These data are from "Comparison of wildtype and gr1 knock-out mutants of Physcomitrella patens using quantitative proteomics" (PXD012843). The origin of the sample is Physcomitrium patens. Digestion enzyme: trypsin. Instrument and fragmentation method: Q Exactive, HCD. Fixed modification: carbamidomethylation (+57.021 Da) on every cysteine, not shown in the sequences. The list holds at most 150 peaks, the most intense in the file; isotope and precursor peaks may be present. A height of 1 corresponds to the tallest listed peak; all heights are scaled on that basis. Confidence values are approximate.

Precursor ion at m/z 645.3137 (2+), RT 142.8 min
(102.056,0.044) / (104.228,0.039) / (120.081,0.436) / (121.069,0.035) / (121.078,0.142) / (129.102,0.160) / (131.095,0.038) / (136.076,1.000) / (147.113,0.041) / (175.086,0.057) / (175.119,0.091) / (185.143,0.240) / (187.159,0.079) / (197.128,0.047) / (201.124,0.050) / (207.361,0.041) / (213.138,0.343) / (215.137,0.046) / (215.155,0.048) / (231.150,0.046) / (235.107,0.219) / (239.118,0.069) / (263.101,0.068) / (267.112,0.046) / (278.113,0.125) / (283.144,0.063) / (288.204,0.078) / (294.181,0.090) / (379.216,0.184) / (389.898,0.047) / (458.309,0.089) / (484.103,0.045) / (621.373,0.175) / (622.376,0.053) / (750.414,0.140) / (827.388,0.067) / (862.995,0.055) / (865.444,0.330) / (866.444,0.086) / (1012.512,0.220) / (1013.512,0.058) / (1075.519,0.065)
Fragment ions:
102.06 imm E
120.08 imm F
136.08 imm Y
175.12 y1
235.11 internal FD-28
263.10 internal FD
278.11 b3
288.20 y2
458.31 y4
621.37 y5
622.38 y5 13C
750.41 y6
865.44 y7
866.44 y7 13C
1012.51 y8
1013.51 y8 13C
Top hit: GGYFDEYGIIR [almost certain, 99%]
Mods: none; Molecular formula: C60H84N14O18; Error: +3.1 ppm; Share of listed intensity explained: 60%; Cleavages seen: 7 of 10; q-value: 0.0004; Precursor neutral mass: 1288.613 Da